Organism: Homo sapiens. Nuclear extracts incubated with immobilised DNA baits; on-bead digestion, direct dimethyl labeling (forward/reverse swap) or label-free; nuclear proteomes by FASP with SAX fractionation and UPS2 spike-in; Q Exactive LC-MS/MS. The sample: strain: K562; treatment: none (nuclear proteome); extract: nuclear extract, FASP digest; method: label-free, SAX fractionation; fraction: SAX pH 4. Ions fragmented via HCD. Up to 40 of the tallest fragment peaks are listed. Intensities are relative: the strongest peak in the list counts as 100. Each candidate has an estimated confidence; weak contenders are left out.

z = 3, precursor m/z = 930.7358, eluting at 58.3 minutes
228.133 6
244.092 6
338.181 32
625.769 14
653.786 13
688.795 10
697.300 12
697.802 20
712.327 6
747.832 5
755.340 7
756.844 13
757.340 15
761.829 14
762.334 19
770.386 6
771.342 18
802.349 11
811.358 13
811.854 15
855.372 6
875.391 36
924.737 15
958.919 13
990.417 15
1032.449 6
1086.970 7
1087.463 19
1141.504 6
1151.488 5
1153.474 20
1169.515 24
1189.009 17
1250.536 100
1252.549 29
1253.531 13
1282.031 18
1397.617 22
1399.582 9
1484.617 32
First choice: GAVGEGFHNYHHSFPYDYSASEYR (confidence 99%)
Elemental formula: C127H164N34O39
Error: -1.4 ppm
Explained intensity: 79%
Protein match: Stearoyl-CoA desaturase (SCD, O00767)
Location: 291-314
Species: Homo sapiens
Measured neutral mass: 2789.186 Da
Fragment assignments: 1250.536 is y10, 875.391 is y7, 338.181 is y2, 1484.617 is y12, 1169.515 is b11, 1397.617 is y11, 697.802 is b13++ isotope, 1153.474 is y9, 762.334 is b14-NH3++, 1282.031 is y21++, 1189.009 is y19++, 924.737 is parent-H2O+++, 990.417 is y8, 811.854 is y13++ isotope, 625.769 is y10++, 761.829 is b14-H2O++, 811.358 is y13++, 653.786 is b12++, 1253.531 is y20++, 697.300 is b13++, 802.349 is y13-H2O++, 688.795 is b13-NH3++, 1086.970 is y17++, 755.340 is b8, 712.327 is y6, 228.133 is b3, 1032.449 is b10, 244.092 is internal GEG, 1151.488 is b11-H2O